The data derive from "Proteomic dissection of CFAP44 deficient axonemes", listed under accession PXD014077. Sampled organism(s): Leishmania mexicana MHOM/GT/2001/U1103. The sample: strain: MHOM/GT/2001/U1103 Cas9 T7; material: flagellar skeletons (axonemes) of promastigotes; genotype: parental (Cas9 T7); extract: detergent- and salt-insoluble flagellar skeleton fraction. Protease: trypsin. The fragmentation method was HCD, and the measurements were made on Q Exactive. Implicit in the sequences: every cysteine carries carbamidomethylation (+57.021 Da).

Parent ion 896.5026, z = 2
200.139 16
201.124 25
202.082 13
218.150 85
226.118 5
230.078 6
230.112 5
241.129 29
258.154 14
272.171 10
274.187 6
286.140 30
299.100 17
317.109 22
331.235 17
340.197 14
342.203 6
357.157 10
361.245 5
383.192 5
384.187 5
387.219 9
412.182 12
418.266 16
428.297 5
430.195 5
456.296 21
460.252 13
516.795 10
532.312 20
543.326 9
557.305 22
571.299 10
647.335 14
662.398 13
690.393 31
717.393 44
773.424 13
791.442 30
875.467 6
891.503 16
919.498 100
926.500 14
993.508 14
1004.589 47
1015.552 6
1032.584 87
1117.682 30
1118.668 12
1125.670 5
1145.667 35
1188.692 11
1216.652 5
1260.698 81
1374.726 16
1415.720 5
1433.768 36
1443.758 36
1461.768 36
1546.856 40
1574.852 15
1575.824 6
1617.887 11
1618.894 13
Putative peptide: TRVVSFTQLIDNSIAK
Probability: 0.99
Molecular formula: C79H134N22O25; Explained intensity: 77%; Bonds covered: 12 of 15; Neutral mass: 1790.991 Da
Annotated peaks:
200.139 → y2-18
201.124 → y2-17
202.082 → internal-NS
218.150 → y2
230.078 → internal-DN
230.112 → internal-TQ
241.129 → b2-17
258.154 → b2
299.100 → internal-DNS-18
317.109 → internal-DNS
331.235 → y3
340.197 → b3-17
342.203 → internal-LID
418.266 → y4
428.297 → a4
430.195 → internal-IDNS
456.296 → b4
460.252 → b8^2
516.795 → b9^2
532.312 → y5
543.326 → b5
647.335 → y6
662.398 → a6
690.393 → b6
773.424 → b7-18
791.442 → b7
891.503 → a8
919.498 → b8
1004.589 → a9
1015.552 → b9-17
1032.584 → b9
1145.667 → b10
1260.698 → b11
1374.726 → b12
1433.768 → a13
1443.758 → b13-18
1461.768 → b13
1546.856 → a14
1574.852 → b14